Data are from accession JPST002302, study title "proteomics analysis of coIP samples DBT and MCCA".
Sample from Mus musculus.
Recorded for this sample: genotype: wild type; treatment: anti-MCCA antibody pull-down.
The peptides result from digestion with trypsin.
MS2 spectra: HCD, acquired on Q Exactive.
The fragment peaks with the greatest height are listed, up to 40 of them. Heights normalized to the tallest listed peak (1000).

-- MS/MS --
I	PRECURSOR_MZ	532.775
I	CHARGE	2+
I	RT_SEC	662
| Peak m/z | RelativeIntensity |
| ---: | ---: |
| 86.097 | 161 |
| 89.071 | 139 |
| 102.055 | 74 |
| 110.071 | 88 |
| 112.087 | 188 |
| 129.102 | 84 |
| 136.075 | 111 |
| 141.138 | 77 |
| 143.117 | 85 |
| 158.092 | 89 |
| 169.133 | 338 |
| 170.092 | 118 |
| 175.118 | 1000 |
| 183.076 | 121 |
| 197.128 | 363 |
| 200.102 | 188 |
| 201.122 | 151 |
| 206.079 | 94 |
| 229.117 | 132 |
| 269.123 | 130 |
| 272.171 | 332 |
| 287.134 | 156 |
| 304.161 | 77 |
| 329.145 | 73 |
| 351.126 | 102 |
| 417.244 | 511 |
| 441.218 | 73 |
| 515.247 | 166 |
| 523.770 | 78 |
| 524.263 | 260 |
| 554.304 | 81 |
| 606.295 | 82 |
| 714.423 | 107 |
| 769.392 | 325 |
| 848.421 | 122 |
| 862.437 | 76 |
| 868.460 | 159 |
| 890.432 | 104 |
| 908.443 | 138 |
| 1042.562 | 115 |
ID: unknown
Observed mass: 1063.535 Da